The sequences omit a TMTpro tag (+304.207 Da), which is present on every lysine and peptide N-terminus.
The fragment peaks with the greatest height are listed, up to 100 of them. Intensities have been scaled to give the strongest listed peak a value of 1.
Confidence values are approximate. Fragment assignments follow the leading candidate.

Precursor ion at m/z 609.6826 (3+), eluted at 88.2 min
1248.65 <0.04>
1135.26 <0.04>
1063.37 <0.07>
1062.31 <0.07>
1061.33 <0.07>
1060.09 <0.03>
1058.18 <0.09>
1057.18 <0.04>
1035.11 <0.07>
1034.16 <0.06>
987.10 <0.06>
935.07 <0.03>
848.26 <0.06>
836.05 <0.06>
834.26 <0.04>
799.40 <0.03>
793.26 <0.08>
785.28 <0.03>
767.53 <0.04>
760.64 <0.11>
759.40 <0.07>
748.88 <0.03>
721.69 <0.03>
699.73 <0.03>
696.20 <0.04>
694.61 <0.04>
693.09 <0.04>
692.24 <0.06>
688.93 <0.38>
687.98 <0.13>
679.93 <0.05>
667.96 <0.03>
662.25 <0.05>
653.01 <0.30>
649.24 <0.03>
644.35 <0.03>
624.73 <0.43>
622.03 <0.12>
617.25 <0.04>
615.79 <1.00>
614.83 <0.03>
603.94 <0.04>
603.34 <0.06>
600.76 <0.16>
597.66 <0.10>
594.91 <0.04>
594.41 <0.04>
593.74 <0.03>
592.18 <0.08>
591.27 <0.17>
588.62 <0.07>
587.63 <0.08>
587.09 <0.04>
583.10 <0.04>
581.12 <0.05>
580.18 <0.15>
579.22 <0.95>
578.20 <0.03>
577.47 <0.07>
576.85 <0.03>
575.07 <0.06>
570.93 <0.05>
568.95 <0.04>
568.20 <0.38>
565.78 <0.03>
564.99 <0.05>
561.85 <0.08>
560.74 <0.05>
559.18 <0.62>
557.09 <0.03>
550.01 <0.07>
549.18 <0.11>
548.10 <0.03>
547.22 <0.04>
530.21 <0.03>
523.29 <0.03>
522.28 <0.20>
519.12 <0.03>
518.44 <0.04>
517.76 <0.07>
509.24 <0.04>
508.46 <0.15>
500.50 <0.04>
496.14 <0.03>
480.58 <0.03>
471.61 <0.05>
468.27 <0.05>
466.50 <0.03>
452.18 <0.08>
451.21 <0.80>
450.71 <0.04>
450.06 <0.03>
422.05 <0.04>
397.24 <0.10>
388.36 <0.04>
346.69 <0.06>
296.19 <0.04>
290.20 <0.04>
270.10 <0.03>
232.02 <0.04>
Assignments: {"451.21": "y1 +K", "579.22": "y2 +Q", "692.24": "y3 +L", "793.26": "y4 +T", "397.24": "y4^2", "622.03": "b3 +N[Deamidated]TT", "848.26": "b5 +PE", "568.20": "b8^2 +SVT", "1248.65": "b9 +L", "624.73": "b9^2", "688.93": "b10^2 +Q", "508.46": "b7-H2O^2", "559.18": "b8-H2O^2", "615.79": "b9-H2O^2", "452.18": "y1 13C", "580.18": "y2 13C"}
Top hit: N[Deamidated]TTPESVTLQK (very likely, 95%)
Molecular formula: C67[13C]14H137N15[15N]4O27; Theoretical neutral mass: 1826.0282 Da; Matched intensity: 54%; Bonds covered: 6 of 10; Precursor neutral mass: 1826.026 Da

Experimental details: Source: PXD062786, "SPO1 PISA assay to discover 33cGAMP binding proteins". Taxon: Bacillus phage SPO1. Sample conditions: material: phage-infected cell lysate; extract: soluble protein after heat treatment (PISA); multiplexed conditions: buffer control, 3′3′-cGAMP 200 µM, 3′3′-cGG 200 µM; heat gradient 48–58 °C. Digestion of the proteins employed trypsin. MS instrument: Orbitrap Eclipse | fragmentation: CID. The fragment scans are low resolution (about ±0.5 m/z).